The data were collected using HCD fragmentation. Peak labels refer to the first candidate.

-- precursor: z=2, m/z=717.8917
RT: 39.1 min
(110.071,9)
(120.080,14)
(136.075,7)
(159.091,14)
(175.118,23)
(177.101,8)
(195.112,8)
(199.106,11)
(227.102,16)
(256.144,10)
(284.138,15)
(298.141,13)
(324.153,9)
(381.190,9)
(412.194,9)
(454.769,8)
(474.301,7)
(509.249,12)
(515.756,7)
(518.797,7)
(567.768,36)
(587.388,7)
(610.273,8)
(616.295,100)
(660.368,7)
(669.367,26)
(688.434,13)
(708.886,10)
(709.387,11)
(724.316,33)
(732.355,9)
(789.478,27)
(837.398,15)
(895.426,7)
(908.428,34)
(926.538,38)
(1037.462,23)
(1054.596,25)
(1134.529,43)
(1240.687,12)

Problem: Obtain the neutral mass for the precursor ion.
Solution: 1433.769 Da; that is (m/z − 1.00728) times 2.

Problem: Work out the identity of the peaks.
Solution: 175.118: y1; 474.301: y4; 587.388: y5; 688.434: y6; 789.478: y7; 926.538: y8; 1054.596: y9; 669.367: y11(2+); 195.112: b2; 381.190: b3; 509.249: b4; 454.769: y8-H2O(2+); 518.797: y9-H2O(2+); 660.368: y11-H2O(2+); 177.101: b2-H2O; 515.756: b9-H2O(2+); 708.886: precursor-H2O(2+); 256.144: internal-PW-CO; 284.138: internal-PW; 412.194: internal-PWQ; 110.071: Imm-H; 159.091: Imm-W; 709.387: precursor-H2O(2+) iso1

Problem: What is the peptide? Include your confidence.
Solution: PPWQHTTLSVLR
P(correct): 99%

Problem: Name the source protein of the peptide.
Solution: Leucine--tRNA ligase, cytoplasmic (LARS1, Q9P2J5), residues 945 to 956.